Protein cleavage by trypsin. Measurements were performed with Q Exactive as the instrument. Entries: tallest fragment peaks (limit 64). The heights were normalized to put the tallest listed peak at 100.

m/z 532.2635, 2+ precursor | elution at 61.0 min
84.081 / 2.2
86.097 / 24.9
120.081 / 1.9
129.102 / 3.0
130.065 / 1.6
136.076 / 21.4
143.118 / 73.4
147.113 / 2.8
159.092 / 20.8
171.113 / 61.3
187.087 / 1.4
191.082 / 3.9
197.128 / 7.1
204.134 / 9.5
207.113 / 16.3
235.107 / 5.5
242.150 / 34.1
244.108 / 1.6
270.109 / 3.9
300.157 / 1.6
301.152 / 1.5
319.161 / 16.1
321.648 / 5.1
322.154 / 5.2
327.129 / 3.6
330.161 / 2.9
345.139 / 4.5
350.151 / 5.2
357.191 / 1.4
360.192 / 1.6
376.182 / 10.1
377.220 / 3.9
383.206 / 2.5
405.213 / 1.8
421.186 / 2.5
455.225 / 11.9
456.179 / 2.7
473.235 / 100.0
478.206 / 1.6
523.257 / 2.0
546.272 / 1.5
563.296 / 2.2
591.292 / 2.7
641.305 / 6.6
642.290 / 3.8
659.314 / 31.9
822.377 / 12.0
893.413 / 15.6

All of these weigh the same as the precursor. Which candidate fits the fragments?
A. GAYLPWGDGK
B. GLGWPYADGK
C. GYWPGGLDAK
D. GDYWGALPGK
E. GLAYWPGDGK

Option E.

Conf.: very high
Fragment annotation:
  84.08 imm K-NH3
  86.10 imm L/I
  129.10 y1-H2O
  136.08 imm Y
  143.12 a2
  147.11 y1
  159.09 imm W
  171.11 b2
  204.13 y2
  207.11 int(AY-CO)
  235.11 int(AY)
  242.15 b3
  270.11 int(PGD)
  301.15 y3-H2O
  319.16 y3
  321.65 y6-NH3^2
  322.15 int(YW-CO)
  327.13 int(PGDG)
  330.16 y6^2
  350.15 int(YW)
  376.18 y4
  377.22 a4
  405.21 b4
  421.19 int(AYW)
  455.23 y5-H2O
  473.24 y5
  523.26 prec-H2O^2
  563.30 a5
  591.29 b5
  641.31 y6-H2O
  642.29 y6-NH3
  659.31 y6
  822.38 y7
  893.41 y8